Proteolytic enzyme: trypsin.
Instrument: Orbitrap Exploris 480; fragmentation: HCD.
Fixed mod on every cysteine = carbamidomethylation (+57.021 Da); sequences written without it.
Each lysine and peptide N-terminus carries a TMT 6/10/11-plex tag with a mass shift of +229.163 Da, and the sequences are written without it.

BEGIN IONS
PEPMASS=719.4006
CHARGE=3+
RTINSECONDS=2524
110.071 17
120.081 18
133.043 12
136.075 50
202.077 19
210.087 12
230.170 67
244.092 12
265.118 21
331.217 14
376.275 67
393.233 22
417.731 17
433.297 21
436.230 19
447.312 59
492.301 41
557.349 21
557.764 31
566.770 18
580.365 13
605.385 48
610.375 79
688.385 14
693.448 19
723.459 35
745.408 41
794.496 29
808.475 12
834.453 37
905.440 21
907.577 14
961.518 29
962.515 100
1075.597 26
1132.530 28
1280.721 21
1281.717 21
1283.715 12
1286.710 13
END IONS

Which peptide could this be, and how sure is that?
* VLDMGCGTSVLAIYAK, probability 0.99

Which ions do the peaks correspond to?
610.375 -> y3; 230.170 -> intact tag; 376.275 -> y1; 447.312 -> y2; 136.075 -> immonium Y; 745.408 -> b5; 723.459 -> y4; 794.496 -> y5; 1132.530 -> b9-H2O; 557.349 -> b3; 905.440 -> b6; 688.385 -> b4; 907.577 -> y6; 133.043 -> immonium C(cam)

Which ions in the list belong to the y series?
y1, y2, y3, y4, y5 and y6.